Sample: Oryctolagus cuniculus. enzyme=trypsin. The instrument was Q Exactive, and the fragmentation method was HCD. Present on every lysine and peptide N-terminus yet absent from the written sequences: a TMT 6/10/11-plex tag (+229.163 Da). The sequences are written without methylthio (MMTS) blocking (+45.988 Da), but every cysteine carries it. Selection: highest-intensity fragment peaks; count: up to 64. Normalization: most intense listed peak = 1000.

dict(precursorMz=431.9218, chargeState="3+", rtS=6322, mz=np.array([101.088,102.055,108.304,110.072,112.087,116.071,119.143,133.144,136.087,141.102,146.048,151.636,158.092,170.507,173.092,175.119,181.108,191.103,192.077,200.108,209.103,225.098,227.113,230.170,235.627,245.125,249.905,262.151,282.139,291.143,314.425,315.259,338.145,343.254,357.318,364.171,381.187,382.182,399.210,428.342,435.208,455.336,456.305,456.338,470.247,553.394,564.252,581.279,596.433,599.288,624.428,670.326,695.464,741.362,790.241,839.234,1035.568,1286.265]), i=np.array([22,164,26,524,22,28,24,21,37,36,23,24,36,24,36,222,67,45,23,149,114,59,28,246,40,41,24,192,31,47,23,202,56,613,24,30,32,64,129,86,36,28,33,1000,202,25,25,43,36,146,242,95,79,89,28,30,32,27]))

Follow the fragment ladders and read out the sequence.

The precursor is at m/z 431.9218, its charge is 3+, and its neutral mass is 1292.744 Da.

The y ions, taken from the C-terminus, build up from water plus a proton (19.018):
y1 175.119: +156.101 = R
y2 262.151: +87.032 = S
y3 399.210: +137.059 = H
y4 470.247: +71.037 = A
y5 599.288: +129.041 = E
y6 670.326: +71.038 = A
y7 741.362: +71.036 = A
Subtracting the last y ion from MH+: 552.39 = residues left unassigned

b series, N-terminal residue first, counted from a proton (1.007):
b1 343.254: +342.247 = L/I with the terminal +229.16
b2 456.338: +113.084 = L/I
b3 553.394: +97.056 = P
b4 624.428: +71.034 = A
b5 695.464: +71.036 = A

Match: LLPAAEAHSR, calculated mass 1292.740 Da. The masses do not tell L from I, so that choice is not read from the ladders.

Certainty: 0.99
Assigned peaks: {"102.055": "imm. E", "110.072": "imm. H", "112.087": "imm. R-NH3", "158.092": "y1-NH3", "175.119": "y1", "181.108": "internal AH-CO", "191.103": "y3-H2O^2", "200.108": "y3^2", "209.103": "internal AH", "225.098": "internal HS", "227.113": "y4-NH3^2", "230.170": "tag ion", "235.627": "y4^2", "245.125": "y2-NH3", "262.151": "y2", "291.143": "y5-H2O^2", "315.259": "a1", "338.145": "internal EAH", "343.254": "b1", "382.182": "y3-NH3", "399.210": "y3", "428.342": "a2", "456.338": "b2", "470.247": "y4", "553.394": "b3", "581.279": "y5-H2O", "596.433": "a4", "599.288": "y5", "624.428": "b4", "670.326": "y6", "695.464": "b5", "741.362": "y7"}